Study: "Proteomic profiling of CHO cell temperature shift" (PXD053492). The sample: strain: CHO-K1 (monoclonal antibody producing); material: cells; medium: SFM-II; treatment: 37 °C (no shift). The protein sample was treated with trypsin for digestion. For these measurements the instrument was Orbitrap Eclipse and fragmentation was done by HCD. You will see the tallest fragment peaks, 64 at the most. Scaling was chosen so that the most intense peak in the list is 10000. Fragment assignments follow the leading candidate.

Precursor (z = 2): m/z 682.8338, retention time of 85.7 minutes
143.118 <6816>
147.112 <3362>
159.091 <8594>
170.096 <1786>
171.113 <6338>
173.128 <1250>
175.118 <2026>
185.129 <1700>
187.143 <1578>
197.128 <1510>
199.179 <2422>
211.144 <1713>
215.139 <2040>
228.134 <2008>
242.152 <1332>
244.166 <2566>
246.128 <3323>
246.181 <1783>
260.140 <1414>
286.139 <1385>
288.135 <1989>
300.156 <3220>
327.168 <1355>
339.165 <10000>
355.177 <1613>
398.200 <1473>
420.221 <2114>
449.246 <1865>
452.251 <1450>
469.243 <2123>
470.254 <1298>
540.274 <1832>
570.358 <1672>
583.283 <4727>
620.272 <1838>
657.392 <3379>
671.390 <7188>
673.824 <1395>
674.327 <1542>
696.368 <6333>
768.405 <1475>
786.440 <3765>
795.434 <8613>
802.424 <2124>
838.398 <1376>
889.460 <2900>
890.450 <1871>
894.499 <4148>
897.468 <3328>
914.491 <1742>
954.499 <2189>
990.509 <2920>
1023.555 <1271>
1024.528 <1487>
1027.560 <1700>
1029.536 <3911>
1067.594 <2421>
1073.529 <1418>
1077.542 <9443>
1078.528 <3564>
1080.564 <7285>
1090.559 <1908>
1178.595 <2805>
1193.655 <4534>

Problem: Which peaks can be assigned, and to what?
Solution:
y1 147.112
y2 246.181
y6 671.390
y7 802.424
y8 889.460
y9 990.509
y10 1077.542
y11 1178.595
b2 288.135
a2 260.140
precursor-NH3^2+ 674.327
internal AAV 242.152
internal PWA 355.177
imm W 159.091

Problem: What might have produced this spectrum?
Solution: WTSTSMPWAAVK
Match confidence: firm, 99%
Likely also present: AVLGEVVLYSGTR (2+), giving b2 171.113, y1 175.118, y4 420.221, y5 583.283, y6 696.368, y7 795.434, y8 894.499, y9 1023.555, y10 1080.564, y11 1193.655